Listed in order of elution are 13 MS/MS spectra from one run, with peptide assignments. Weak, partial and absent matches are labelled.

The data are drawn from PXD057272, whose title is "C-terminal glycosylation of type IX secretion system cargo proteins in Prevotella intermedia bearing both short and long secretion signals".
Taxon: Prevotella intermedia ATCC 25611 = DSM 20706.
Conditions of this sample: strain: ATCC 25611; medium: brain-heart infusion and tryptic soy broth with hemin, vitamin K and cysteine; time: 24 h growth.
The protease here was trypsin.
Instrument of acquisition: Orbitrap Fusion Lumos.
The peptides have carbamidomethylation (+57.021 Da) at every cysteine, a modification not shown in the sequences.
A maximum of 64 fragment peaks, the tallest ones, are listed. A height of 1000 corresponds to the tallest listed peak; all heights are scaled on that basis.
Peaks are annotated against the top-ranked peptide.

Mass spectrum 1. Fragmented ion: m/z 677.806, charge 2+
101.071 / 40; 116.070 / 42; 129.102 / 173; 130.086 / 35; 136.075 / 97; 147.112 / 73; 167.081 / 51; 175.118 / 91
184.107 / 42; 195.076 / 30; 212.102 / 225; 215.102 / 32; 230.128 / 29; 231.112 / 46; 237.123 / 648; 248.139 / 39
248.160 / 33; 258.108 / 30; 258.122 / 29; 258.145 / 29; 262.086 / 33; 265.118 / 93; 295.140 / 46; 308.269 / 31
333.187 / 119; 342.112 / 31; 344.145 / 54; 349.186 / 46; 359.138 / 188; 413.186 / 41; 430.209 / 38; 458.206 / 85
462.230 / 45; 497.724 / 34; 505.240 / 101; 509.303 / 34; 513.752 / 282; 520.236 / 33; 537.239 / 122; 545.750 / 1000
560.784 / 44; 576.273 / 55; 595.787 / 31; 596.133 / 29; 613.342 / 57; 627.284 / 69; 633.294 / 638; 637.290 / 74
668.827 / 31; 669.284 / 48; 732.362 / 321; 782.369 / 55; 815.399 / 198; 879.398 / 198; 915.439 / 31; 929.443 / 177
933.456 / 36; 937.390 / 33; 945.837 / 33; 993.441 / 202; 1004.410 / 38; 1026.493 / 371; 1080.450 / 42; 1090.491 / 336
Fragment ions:
- y_10++, 545.75
- a_2, 237.12
- y_6, 633.29
- y_10-CH4SO, 1026.49
- y_10, 1090.49
- y_7, 732.36
- y_10-CH4SO++, 513.75
- int(PN), 212.10
- y_9, 993.44
- y_8-CH4SO, 815.40
- y_8, 879.40
- int(PNM[+15.9949]), 359.14
- y_9-CH4SO, 929.44
- y_10-NH3++, 537.24
- y_3, 333.19
- immonium Y, 136.08
- b_2, 265.12
- y_1, 175.12
- b_4-H2O, 458.21
- y_11++, 627.28
- y_5, 576.27
- y_4, 462.23
- int(PN-CO), 184.11
- b_9-H2O, 1004.41
- int(NM[+15.9949]), 262.09
Peptide: TYPNM[+15.9949]VGNESAR
Match probability: 0.99
Competing matches: -

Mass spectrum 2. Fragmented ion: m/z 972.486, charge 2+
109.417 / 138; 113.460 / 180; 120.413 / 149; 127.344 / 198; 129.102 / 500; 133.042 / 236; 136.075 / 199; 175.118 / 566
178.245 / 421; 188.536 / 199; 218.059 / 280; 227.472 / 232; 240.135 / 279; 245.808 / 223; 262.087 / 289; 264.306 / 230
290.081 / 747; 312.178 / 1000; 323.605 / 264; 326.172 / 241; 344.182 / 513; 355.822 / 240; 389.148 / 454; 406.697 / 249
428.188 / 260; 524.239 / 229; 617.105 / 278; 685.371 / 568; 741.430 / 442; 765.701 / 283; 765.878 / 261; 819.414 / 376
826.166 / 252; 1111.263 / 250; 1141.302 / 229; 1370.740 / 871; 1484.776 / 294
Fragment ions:
- y_2, 312.18
- y_11, 1370.74
- b_2, 290.08
- y_1, 175.12
- b_3, 389.15
- y_6, 819.41
- y_12, 1484.78
- a_2, 262.09
- a_1, 133.04
- immonium Y, 136.08
Peptide: CEVANPIIIDTYKDHR
Match probability: 0.90
Competing matches: -
Protein's organism: Prevotella intermedia

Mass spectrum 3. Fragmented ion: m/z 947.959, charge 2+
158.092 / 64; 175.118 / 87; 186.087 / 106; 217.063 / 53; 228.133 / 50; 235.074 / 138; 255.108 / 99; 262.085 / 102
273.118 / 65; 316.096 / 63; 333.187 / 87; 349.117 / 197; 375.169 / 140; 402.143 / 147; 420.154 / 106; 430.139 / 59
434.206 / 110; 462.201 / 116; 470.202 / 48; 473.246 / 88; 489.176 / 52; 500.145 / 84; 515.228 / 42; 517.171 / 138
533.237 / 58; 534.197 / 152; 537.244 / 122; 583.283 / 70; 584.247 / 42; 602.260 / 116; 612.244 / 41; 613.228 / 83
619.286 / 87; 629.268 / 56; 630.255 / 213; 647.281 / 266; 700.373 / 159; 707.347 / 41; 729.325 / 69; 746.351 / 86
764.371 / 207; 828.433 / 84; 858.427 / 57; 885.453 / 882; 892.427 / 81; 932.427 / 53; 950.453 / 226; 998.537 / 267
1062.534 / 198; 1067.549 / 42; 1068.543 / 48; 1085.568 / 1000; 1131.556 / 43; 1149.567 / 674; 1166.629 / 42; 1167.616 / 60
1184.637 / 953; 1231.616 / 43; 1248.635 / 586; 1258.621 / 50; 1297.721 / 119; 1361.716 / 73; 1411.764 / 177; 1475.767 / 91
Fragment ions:
- y_12-CH4SO, 1085.57
- y_13-CH4SO, 1184.64
- y_10-CH4SO, 885.45
- y_12, 1149.57
- y_13, 1248.64
- y_11-CH4SO, 998.54
- b_6, 647.28
- b_6-NH3, 630.26
- y_8, 764.37
- y_11, 1062.53
- int(SM[+15.9949]N), 349.12
- y_15-CH4SO, 1411.76
- y_8-CH4SO, 700.37
- b_5, 534.20
- b_4-H2O, 402.14
- int(M[+15.9949]NI), 375.17
- b_5-NH3, 517.17
- y_5, 537.24
- y_14-CH4SO, 1297.72
- int(SM[+15.9949]NI), 462.20
- b_4, 420.15
- b_2, 186.09
- int(GM[+15.9949]G), 262.09
- b_3-H2O, 255.11
- y_15, 1475.77
- y_5-CH4SO, 473.25
- a_6, 619.29
- y_1, 175.12
- y_3, 333.19
- b_7, 746.35
- y_9-CH4SO, 828.43
- y_9, 892.43
- y_14, 1361.72
- b_6-CH4SO, 583.28
- b_7-NH3, 729.33
- b_3, 273.12
- a_2, 158.09
- b_6-H2O, 629.27
- y_10-NH3, 932.43
- int(GGL), 228.13
- b_5-CH4SO, 470.20
- y_13-NH3, 1231.62
- b_11-CH4SO, 1067.55
- y_7, 707.35
Peptide: NASM[+15.9949]NIVSIGQGGLGM[+15.9949]GTR
Match probability: 0.99
Competing matches: -

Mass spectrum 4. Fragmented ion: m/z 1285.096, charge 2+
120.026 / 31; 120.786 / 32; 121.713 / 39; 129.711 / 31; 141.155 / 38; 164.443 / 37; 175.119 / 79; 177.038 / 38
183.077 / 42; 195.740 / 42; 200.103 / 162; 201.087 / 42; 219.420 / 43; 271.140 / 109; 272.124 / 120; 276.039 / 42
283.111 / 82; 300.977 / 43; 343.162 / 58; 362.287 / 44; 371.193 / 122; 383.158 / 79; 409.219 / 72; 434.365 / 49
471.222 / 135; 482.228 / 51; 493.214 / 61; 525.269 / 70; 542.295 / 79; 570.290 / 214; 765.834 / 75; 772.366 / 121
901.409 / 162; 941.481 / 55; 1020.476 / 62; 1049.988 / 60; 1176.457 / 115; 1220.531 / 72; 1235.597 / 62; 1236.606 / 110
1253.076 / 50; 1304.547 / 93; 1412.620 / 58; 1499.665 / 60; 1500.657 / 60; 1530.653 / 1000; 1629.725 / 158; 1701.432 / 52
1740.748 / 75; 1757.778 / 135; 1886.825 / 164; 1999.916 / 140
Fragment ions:
- y_12, 1530.65
- b_6, 570.29
- y_15, 1886.83
- b_2, 200.10
- y_7, 901.41
- y_13, 1629.73
- y_16, 1999.92
- y_14, 1757.78
- b_5, 471.22
- int(LEQ), 371.19
- y_6, 772.37
- int(AEA), 272.12
- y_9, 1176.46
- b_3, 271.14
- y_10, 1304.55
- b_4-NH3, 383.16
- y_1, 175.12
- a_6, 542.30
- y_14-NH3, 1740.75
- y_12++, 765.83
- y_3, 409.22
- y_17++, 1049.99
- int(AE), 201.09
- b_2-NH3, 183.08
Peptide: AQAEAVLEQVPEKCDEYAEAYR
Match probability: 0.99
Competing matches: -

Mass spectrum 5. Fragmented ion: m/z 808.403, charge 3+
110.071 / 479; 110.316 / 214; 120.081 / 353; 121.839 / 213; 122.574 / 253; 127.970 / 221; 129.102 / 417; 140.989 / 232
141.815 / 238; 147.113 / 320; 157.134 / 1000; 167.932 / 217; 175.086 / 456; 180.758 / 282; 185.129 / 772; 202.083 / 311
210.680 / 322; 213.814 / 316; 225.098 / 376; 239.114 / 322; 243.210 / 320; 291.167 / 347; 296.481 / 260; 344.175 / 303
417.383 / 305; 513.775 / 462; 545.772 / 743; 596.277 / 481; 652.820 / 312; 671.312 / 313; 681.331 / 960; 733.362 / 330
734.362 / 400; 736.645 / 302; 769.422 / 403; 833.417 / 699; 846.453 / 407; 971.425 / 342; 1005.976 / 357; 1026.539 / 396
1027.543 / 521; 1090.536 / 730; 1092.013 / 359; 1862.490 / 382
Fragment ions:
- a_2, 157.13
- b_2, 185.13
- y_8++, 545.77
- y_8, 1090.54
- y_8-CH4SO++, 513.78
- y_1-H2O, 129.10
- y_6, 846.45
- y_8-CH4SO, 1026.54
- y_5, 733.36
- y_1, 147.11
- y_10++, 652.82
Peptide: ALETGYINKEDVPM[+15.9949]LDEWRK
Match probability: 0.90
Competing matches: -
Protein's organism: Prevotella intermedia

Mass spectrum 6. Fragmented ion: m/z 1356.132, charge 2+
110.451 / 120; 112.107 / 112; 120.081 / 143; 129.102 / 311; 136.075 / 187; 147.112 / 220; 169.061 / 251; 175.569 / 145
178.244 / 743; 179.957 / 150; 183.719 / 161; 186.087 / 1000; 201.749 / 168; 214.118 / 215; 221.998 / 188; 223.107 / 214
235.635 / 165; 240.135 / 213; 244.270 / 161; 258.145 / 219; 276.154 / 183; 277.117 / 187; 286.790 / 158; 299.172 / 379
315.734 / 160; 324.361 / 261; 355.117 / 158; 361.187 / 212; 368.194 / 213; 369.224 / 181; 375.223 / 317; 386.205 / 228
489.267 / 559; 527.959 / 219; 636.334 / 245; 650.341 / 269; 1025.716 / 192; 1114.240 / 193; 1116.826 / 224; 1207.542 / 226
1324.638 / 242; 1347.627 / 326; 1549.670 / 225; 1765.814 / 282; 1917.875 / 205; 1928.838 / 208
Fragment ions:
- b_2, 186.09
- y_4, 489.27
- b_3, 299.17
- precursor-NH3++, 1347.63
- y_3, 375.22
- y_1-H2O, 129.10
- b_16, 1765.81
- b_2-NH3, 169.06
- y_5, 636.33
- b_4, 386.21
- y_1, 147.11
- y_2-H2O, 258.15
- int(NV), 214.12
- b_4-H2O, 368.19
- int(FNV), 361.19
- b_17, 1928.84
- immonium Y, 136.08
- y_2, 276.15
- immonium F, 120.08
Peptide: GQLSLGTEYSNSQRDEYFFNVEK
Match probability: 0.90
Competing matches: -

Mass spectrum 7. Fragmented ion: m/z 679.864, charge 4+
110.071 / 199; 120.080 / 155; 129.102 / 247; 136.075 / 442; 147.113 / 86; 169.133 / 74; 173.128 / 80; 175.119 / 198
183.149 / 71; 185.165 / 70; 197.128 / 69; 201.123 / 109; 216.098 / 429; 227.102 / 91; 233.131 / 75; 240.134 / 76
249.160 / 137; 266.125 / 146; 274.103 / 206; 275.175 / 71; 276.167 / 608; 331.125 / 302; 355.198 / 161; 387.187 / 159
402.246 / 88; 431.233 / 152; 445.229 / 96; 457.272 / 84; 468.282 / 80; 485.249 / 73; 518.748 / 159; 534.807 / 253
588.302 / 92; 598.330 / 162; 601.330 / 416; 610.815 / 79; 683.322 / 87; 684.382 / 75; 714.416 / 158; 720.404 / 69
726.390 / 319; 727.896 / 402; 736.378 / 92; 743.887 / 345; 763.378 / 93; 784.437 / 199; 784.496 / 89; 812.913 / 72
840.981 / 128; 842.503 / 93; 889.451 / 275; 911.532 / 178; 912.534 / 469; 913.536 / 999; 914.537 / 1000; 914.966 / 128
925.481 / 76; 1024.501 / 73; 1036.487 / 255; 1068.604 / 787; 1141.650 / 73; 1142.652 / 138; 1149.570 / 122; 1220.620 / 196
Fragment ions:
- y_9, 1068.60
- y_2, 276.17
- immonium Y, 136.08
- y_5, 601.33
- y_13++, 727.90
- b_6, 726.39
- b_7, 889.45
- b_8, 1036.49
- y_9++, 534.81
- int(SGE), 274.10
- y_14++, 784.44
- y_1, 175.12
- b_5, 598.33
- int(PEK), 355.20
- int(LSGE), 387.19
- b_8++, 518.75
- y_6, 714.42
- y_15++, 840.98
- b_9, 1149.57
- b_7++, 445.23
- y_7, 842.50
- int(IPEK), 468.28
- y_12++, 684.38
- int(NRVD), 485.25
Peptide: INRVDQYM[+15.9949]ILSGEIPEKLPLDTR
Match probability: 0.99
Competing matches: -

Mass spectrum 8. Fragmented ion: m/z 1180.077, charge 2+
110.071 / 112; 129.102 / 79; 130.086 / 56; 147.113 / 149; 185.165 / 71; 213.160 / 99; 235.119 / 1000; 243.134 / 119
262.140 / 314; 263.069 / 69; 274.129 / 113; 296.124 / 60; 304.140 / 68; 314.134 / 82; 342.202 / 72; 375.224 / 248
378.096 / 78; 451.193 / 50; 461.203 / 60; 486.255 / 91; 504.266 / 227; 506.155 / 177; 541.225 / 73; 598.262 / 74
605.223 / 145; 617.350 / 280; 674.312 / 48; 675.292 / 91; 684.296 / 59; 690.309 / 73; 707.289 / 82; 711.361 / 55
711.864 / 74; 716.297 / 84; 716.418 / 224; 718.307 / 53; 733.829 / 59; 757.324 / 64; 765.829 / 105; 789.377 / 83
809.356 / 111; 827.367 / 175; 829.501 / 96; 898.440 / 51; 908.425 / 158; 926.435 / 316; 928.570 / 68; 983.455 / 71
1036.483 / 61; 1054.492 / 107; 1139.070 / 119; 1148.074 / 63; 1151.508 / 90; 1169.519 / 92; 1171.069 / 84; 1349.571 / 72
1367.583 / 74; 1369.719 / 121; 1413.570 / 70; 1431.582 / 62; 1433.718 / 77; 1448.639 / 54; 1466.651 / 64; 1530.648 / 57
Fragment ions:
- b_2, 235.12
- b_8, 926.44
- y_2, 262.14
- y_5, 617.35
- y_3, 375.22
- y_4, 504.27
- y_6, 716.42
- b_7, 827.37
- b_8-H2O, 908.43
- y_1, 147.11
- y_13-CH4SO, 1369.72
- int(LE), 243.13
- immonium H, 110.07
- b_7-H2O, 809.36
- b_10, 1054.49
- b_14++, 765.83
- int(VI), 213.16
- y_7, 829.50
- b_11, 1169.52
- y_4-H2O, 486.26
- b_11-H2O, 1151.51
- precursor-H2O++, 1171.07
- b_13++, 716.30
- int(PSE), 314.13
- b_13-H2O++, 707.29
- y_1-H2O, 129.10
- int(DM[+15.9949]D), 378.10
- y_13, 1433.72
- b_5, 598.26
- b_13-CH4SO, 1367.58
- int(PSEFTQ), 690.31
- int(VLE), 342.20
- b_9, 983.46
- int(VI-CO), 185.17
- b_13-H2O, 1413.57
- int(DM[+15.9949]), 263.07
- b_3-H2O, 304.14
- y_8, 928.57
- b_14-CH4SO, 1466.65
- precursor-CH4SO++, 1148.07
- b_13, 1431.58
- b_10-H2O, 1036.48
- int(PSEF), 461.20
- int(PSE-H2O), 296.12
- b_14, 1530.65
- y_1-NH3, 130.09
- a_8, 898.44
- b_4, 451.19
Peptide: HPSEFTQVGADM[+15.9949]DVIVLEIDK
Match probability: 0.99
Competing matches: -

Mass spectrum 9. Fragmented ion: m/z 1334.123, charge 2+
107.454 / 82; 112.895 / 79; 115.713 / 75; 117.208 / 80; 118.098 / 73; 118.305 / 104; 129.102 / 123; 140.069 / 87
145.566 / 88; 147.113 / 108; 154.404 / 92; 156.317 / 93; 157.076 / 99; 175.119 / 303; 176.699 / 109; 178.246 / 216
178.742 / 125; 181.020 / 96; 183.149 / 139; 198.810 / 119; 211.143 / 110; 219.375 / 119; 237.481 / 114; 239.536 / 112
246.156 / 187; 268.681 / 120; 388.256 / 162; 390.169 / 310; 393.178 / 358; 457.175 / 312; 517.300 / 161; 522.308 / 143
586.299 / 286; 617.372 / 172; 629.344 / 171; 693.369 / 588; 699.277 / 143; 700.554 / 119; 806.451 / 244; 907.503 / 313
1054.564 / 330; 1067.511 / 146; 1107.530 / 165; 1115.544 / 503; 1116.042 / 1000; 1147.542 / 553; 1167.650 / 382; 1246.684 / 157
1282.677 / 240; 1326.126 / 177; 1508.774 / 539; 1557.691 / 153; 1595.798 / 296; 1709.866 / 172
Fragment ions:
- y_20-CH4SO++ 13C, 1116.04
- y_6, 693.37
- y_20++, 1147.54
- y_13, 1508.77
- y_20-CH4SO++, 1115.54
- y_10, 1167.65
- y_9, 1054.56
- y_8, 907.50
- int(PPM[+15.9949]D), 457.18
- y_1, 175.12
- y_14, 1595.80
- y_7, 806.45
- y_11, 1282.68
- y_2, 246.16
- int(PPM[+15.9949]DQN), 699.28
- y_4, 522.31
Peptide: STANPPM[+15.9949]DQNSPEDIFTLGNYLAR
Match probability: 0.99
Competing matches: -

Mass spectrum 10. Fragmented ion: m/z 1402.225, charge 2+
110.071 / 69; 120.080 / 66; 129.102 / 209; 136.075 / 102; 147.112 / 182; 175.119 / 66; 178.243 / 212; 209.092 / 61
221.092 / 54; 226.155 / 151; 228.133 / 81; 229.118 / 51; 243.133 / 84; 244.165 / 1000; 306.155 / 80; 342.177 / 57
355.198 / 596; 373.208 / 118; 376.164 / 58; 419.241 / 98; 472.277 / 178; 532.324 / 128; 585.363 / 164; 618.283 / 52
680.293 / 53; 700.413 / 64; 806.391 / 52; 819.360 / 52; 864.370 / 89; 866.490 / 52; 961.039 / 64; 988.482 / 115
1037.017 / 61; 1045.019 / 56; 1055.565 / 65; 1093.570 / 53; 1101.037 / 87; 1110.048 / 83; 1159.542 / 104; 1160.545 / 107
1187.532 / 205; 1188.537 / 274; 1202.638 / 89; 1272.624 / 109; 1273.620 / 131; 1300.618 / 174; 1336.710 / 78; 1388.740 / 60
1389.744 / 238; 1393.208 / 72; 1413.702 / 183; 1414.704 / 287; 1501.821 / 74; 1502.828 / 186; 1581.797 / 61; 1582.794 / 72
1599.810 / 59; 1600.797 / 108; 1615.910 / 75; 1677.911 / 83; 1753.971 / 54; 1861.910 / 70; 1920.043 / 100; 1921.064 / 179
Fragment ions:
- y_2, 244.17
- y_3-H2O, 355.20
- b_14 13C, 1414.70
- b_12 13C, 1188.54
- y_1-H2O, 129.10
- b_12, 1187.53
- b_14, 1413.70
- y_1, 147.11
- b_13, 1300.62
- y_2-H2O, 226.16
- a_13 13C, 1273.62
- int(PAHII), 532.32
- y_3, 373.21
- a_13, 1272.62
- a_12 13C, 1160.55
- a_12, 1159.54
- immonium Y, 136.08
- int(PAHI), 419.24
- b_9-H2O, 864.37
- int(GLG), 228.13
- int(PAH), 306.16
- b_16-H2O 13C, 1582.79
- precursor-H2O++, 1393.21
- immonium H, 110.07
- immonium F, 120.08
- b_16-H2O, 1581.80
- b_16, 1599.81
- int(FNN), 376.16
- int(NNL), 342.18
- b_2, 221.09
- b_7, 680.29
Peptide: YGLGSSDTTPAHIISVFNNLELTEPK
Match probability: 0.90
Competing matches: -
Protein's organism: Prevotella intermedia

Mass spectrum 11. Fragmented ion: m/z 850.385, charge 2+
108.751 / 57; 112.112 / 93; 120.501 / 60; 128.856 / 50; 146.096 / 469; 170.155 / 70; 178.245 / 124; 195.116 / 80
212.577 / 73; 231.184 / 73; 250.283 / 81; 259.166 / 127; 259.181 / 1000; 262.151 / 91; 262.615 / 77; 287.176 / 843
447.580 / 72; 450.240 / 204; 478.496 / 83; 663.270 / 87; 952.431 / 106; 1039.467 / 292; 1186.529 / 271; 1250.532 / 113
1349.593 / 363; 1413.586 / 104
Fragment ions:
- a_3, 259.18
- b_3, 287.18
- b_4, 450.24
- y_11, 1250.53
- y_12, 1413.59
Peptide: SAKYDGETETIDENK
Match probability: 0.60
Competing matches: -

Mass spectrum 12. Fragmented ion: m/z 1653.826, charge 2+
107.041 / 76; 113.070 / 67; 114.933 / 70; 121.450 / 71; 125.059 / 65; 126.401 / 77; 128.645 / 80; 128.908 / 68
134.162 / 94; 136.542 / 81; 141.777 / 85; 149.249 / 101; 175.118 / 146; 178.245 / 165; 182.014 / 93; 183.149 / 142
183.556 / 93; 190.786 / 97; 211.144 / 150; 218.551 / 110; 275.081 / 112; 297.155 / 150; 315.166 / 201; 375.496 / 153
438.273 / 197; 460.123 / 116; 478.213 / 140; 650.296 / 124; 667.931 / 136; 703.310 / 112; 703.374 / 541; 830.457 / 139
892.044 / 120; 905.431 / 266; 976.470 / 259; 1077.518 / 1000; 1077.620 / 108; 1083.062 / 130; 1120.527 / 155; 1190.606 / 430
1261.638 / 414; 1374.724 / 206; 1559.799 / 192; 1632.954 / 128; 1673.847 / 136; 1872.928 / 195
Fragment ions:
- y_10, 1077.52
- y_6, 703.37
- y_11, 1190.61
- y_12, 1261.64
- y_8, 905.43
- y_9, 976.47
- y_13, 1374.72
- b_3, 315.17
- int(PILN), 438.27
- y_18, 1872.93
- y_15, 1559.80
- int(LP), 211.14
- b_3-H2O, 297.16
- y_1, 175.12
- int(LP-CO), 183.15
- y_16, 1673.85
- int(NC), 275.08
Peptide: NSLPILNCFIFDAQNGQLAITASDSENVVR
Match probability: 0.90
Competing matches: -
Protein's organism: Prevotella intermedia

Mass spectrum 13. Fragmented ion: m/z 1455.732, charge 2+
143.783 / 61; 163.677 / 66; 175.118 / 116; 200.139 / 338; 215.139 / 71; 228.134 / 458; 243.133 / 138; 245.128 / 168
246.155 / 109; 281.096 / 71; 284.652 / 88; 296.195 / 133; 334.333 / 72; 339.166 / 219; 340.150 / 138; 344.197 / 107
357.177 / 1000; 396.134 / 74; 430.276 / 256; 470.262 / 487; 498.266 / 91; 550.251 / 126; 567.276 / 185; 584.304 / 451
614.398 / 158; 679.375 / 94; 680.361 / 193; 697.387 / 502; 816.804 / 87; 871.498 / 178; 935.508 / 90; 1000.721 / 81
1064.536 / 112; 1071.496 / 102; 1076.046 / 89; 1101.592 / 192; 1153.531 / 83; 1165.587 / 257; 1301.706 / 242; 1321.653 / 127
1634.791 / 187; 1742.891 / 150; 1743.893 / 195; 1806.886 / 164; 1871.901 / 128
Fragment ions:
- b_3, 357.18
- b_6, 697.39
- b_4, 470.26
- b_2, 228.13
- b_5, 584.30
- a_2, 200.14
- y_11, 1165.59
- y_4, 430.28
- y_13-CH4SO, 1301.71
- b_3-H2O, 339.17
- b_6-NH3, 680.36
- y_11-CH4SO, 1101.59
- b_5-NH3, 567.28
- y_9-CH4SO, 871.50
- int(PF), 245.13
- y_18-CH4SO, 1806.89
- y_6, 614.40
- b_3-NH3, 340.15
- int(IE), 243.13
- y_1, 175.12
- y_10, 1064.54
- y_2, 246.16
- int(PFV), 344.20
- b_6-H2O, 679.38
- y_9, 935.51
- int(IE-CO), 215.14
Peptide: NIELNIPFVTAAM[+15.9949]DTVTESSM[+15.9949]AIAIAR
Match probability: 0.90
Competing matches: -
Protein's organism: Prevotella intermedia